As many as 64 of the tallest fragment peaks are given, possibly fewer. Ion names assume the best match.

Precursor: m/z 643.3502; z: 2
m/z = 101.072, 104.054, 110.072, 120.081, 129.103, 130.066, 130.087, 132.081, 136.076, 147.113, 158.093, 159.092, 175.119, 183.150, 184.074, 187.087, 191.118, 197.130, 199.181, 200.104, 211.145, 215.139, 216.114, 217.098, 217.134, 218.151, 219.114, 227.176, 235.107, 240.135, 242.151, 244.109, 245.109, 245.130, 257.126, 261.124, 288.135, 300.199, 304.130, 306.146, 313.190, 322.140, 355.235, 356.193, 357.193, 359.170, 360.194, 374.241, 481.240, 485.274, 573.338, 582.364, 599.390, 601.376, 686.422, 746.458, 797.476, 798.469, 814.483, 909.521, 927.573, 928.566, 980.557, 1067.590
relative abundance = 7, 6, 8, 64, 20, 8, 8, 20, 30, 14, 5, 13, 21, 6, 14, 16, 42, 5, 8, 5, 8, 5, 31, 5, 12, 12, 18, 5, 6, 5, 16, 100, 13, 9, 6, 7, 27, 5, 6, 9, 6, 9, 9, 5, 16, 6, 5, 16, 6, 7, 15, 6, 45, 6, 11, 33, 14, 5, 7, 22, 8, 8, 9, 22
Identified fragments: y1 = 175.12, y5 = 599.39, y5++ = 300.20, y6 = 746.46, y7 = 909.52, y8 = 980.56, y9 = 1067.59, b2 = 219.11, b3 = 306.15, y1-NH3 = 158.09, y5-NH3 = 582.36, b3-H2O = 288.14, b4-H2O = 359.17, a2 = 191.12, internal SAY-H2O = 304.13, internal SAY = 322.14, imm(F) = 120.08, imm(Y) = 136.08
Top candidate: AFSAYFPITLR, probability 99%
Modified residues: none; Elemental formula: C63H92N14O15; Precursor mass error: -0.6 ppm; Matched intensity: 41%; Bond coverage: 6 of 10; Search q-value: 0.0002; From protein: MMS19 nucleotide excision repair protein (NCU00964, Q7SGF8); Protein's organism: Neurospora crassa; Measured neutral mass: 1284.686 Da

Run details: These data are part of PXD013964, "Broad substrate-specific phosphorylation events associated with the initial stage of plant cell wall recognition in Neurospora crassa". The sample material stems from Neurospora crassa. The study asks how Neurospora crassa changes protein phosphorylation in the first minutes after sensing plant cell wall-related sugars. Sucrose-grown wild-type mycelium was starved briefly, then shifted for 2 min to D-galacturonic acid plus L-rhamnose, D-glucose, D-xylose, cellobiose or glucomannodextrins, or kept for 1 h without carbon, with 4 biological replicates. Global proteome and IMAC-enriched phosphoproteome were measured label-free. Recorded for this sample: strain: FGSC 2489; genotype: wild type; medium: Vogel's salts, pre-grown on 2% sucrose; treatment: D-xylose; dose: 2 mM; time: 2 minute. Protease used: trypsin. Instrument for these spectra: Q Exactive.